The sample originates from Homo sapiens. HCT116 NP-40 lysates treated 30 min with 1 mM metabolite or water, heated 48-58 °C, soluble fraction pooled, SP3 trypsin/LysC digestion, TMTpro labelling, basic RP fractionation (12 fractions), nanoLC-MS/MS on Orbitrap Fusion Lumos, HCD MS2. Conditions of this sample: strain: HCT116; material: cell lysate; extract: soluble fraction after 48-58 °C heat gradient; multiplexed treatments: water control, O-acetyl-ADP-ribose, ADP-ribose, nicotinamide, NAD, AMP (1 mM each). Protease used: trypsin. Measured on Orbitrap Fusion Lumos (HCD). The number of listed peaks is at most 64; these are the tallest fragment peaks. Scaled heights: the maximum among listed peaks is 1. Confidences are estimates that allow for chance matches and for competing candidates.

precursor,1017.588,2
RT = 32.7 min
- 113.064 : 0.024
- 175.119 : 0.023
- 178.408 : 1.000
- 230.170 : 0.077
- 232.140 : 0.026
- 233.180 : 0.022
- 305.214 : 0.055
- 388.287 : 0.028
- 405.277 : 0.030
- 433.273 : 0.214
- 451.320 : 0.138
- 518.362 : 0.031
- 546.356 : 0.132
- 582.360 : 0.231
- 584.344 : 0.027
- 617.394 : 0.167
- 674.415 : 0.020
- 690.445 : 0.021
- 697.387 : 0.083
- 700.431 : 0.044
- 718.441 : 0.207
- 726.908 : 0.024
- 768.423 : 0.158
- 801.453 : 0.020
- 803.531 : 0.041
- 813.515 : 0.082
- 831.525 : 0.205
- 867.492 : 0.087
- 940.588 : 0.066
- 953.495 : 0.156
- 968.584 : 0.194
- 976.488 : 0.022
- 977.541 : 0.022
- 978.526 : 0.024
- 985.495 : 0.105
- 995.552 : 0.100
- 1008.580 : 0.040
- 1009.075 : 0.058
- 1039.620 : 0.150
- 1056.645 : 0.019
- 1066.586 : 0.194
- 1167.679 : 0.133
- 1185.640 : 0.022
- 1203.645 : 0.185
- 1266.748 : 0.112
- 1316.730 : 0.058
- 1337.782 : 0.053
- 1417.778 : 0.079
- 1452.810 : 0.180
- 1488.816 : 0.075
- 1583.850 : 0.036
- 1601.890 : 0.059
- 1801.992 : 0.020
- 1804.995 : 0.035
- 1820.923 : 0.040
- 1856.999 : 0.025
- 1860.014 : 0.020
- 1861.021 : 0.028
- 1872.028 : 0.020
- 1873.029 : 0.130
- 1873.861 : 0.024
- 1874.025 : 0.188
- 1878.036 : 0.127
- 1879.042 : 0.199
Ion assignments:
| m/z | ion |
|---|---|
| 451.320 | y1+ +K(tmtpro) |
| 582.360 | y2+ +M |
| 697.387 | y3+ +D |
| 768.423 | y4+ +A |
| 867.492 | y5+ +V |
| 995.552 | y6+ +Q |
| 1066.586 | y7+ +A |
| 1203.645 | y8+ +H |
| 1316.730 | y9+ +L |
| 1417.778 | y10+ +T |
| 1488.816 | y11+ +A |
| 1601.890 | y12+ +I |
| 801.453 | y12++ |
| 433.273 | b1+ +(tmtpro)-Q |
| 546.356 | b2+ +I |
| 617.394 | b3+ +A |
| 718.441 | b4+ +T |
| 831.525 | b5+ +L |
| 968.584 | b6+ +H |
| 1039.620 | b7+ +A |
| 1167.679 | b8+ +Q |
| 584.344 | b8++ |
| 1266.748 | b9+ +V |
| 1337.782 | b10+ +A |
| 1452.810 | b11+ +D |
| 726.908 | b11++ |
| 1583.850 | b12+ +M |
| 977.541 | y6-H2O+ |
| 978.526 | y6-NH3+ |
| 1185.640 | y8-H2O+ |
| 700.431 | b4-H2O+ |
| 813.515 | b5-H2O+ |
| 405.277 | a1+ |
| 518.362 | a2+ |
| 690.445 | a4+ |
| 803.531 | a5+ |
| 940.588 | a6+ |
| 1008.580 | prec-H2O++ |
| 1009.075 | prec-NH3++ |
| 305.214 | tag ion |
Best hit: (tmtpro)-QIATLHAQVADMK(tmtpro) 99%
Calculated monoisotopic mass: 2033.1589 Da; Share of listed intensity explained: 62%; Bond coverage: 12 of 12; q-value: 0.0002; Protein match: Myosin-9 (MYH9, P35579); Protein's organism: Homo sapiens